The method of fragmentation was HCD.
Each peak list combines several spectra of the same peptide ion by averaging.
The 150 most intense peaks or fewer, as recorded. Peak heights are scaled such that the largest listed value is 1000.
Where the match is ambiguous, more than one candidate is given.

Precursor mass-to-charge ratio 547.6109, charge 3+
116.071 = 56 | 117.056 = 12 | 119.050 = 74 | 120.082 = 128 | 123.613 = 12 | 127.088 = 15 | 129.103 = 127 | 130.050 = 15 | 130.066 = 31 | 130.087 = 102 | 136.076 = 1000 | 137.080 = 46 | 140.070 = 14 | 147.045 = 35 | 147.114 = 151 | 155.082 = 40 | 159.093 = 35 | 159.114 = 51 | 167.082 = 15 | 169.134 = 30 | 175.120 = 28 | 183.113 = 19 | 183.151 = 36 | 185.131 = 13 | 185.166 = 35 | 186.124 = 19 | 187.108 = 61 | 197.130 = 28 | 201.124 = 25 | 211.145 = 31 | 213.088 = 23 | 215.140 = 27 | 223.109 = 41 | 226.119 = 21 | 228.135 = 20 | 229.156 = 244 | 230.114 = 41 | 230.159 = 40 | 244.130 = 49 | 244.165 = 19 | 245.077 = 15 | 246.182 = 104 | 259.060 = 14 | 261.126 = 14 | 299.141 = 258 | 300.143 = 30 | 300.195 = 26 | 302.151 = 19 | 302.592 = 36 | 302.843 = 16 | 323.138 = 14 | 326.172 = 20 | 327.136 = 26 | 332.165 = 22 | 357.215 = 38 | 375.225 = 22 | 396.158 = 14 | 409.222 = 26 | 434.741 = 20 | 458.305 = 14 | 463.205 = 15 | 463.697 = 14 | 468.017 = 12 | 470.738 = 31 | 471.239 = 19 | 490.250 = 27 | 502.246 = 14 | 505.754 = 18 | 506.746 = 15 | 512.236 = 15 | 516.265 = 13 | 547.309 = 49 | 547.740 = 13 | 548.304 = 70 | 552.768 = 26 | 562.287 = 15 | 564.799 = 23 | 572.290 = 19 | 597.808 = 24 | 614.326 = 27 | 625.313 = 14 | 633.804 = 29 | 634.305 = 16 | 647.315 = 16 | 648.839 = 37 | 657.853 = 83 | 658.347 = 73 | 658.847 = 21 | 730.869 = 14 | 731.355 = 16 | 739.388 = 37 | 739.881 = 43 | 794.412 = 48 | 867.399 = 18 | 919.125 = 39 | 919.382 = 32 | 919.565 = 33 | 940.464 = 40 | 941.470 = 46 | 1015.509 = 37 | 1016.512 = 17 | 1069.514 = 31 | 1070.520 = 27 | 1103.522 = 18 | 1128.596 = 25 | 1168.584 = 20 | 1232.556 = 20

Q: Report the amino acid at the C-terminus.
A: It is lysine (K).

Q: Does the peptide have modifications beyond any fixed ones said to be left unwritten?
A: Yes, specifically a sodium ion in place of a proton on D10.

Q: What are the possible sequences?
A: YYSVIYNLIDEVK plus a sodium ion in place of a proton (+21.982 Da), site not determined
Posterior probability: 99%

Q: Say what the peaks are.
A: y1+ +K = 147.114, y2+ +V = 246.182, y3+ +E = 375.225, y4+ +D(na) = 512.236, y5+ +I = 625.313, y8+ +YNL = 1015.509, y9+ +I = 1128.596, y9++ = 564.799, y10++ +V = 614.326, y11++ +S = 657.853, y12++ +Y = 739.388, b2+ +YY = 327.136, y1-H2O+ = 129.103, y1-NH3+ = 130.087, y2-NH3+ = 229.156, y3-H2O+ = 357.215, y11-H2O++ = 648.839, y12-NH3++ = 730.869, b3-H2O+ = 396.158, a2+ = 299.141, SV-CO internal = 159.114, SV internal = 187.108, NL internal = 228.135, SVI internal = 300.195, immonium Y = 136.076, immonium Y isotope = 137.080, y2-NH3+ isotope = 230.159, a2+ isotope = 300.143, y11++ isotope = 658.347, y11++ 2nd isotope = 658.847, y12++ isotope = 739.881, y8+ isotope = 1016.512

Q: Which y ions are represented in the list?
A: y1, y2, y3, y4, y5, y8, y9, y10, y11 and y12.